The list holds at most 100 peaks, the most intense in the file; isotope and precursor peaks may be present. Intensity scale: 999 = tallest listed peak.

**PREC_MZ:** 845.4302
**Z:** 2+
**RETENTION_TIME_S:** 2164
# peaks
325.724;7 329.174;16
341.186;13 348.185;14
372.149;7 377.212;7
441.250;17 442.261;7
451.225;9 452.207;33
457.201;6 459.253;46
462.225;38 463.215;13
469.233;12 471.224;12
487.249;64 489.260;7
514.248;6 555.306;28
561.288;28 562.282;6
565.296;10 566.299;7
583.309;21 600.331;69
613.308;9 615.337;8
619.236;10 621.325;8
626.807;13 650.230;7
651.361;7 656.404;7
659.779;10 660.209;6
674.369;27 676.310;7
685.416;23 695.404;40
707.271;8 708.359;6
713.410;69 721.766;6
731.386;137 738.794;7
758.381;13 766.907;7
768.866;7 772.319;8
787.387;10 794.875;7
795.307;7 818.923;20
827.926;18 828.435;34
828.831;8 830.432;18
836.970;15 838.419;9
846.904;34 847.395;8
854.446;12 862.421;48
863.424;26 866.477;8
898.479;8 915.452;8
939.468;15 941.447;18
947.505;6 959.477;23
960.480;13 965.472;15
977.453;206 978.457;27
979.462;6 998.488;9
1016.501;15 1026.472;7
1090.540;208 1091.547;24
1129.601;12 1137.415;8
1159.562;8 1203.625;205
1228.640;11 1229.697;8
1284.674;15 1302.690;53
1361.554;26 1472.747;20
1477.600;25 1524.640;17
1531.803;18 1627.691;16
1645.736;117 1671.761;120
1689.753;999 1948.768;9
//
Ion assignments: y4+ 462.225; y5+ 561.288; y6+ 674.369; y7+ 731.386; y8+ 862.421; y9+ 977.453; y10+ 1090.540; y11+ 1203.625; y12+ 1302.690; y14+ 1531.803; b5+ 487.249; b6+ 600.331; b7+ 713.410; b8+ 828.435; b9+ 959.477; b10+ 1016.501; b11+ 1129.601; b12+ 1228.640; b14+ 1472.747; y3-H2O+ 329.174; y12-H2O+ 1284.674; b5-H2O+ 469.233; b6-NH3+ 583.309; b7-H2O+ 695.404; b10-H2O+ 998.488; a5+ 459.253; a7+ 685.416; int(TQVL) 442.261; y8+ isotope 863.424; b9+ isotope 960.480; y9+ isotope 978.457; y9+ 2nd isotope 979.462; y10+ isotope 1091.547
Best candidate: GTTQVLLDMGLVDEAK, 0.99
Explained intensity: 44%
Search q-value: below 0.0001
From protein: Amine oxidase domain-containing protein (PDIGIT_LOCUS4930, A0A9W4XT58)
Residues: 648-663
Neutral mass: 1688.846 Da
Order not fixed by the main ion series: G1-T2, T3-Q4, D13-E14, A15-K16

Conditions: Species: Periconia digitata. Sample details: strain: Y3 (CNCM I-4278); material: mycelium. Peptides were produced with trypsin as the protease. Which instrument? timsTOF Pro.